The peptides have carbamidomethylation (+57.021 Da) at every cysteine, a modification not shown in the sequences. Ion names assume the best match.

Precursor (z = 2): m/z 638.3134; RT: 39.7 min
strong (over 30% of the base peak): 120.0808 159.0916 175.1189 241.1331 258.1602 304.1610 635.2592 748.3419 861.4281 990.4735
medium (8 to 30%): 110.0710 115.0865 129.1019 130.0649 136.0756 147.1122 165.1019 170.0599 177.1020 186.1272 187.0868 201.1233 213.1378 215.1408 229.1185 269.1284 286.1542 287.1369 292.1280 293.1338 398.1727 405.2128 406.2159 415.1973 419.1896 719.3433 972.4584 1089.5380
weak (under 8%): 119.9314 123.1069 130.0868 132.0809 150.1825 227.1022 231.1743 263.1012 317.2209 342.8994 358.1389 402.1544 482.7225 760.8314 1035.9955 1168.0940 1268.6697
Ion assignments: 258.1602 a2, 990.4735 y8, 304.1610 y2, 159.0916 imm(W), 635.2592 y5, 175.1189 y1, 861.4281 y7, 748.3419 y6, 1089.5380 y9, 286.1542 b2, 415.1973 b3, 972.4584 b8, 201.1233 internal IS, 229.1185 internal VE, 419.1896 y3, 287.1369 y2-NH3, 402.1544 y3-NH3
Candidates, best first: {"WVELISEDER": 0.99}
Formula: C56H86N14O20; Precursor mass error: -1.6 ppm; Backbone bonds with an ion: 8 of 9; Measured neutral mass: 1274.612 Da

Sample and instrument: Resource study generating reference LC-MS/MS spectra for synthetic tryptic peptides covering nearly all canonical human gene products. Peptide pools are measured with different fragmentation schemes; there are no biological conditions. Sample details: run type: standard. Method used for fragmentation: HCD. Origin: chemical peptide synthesis.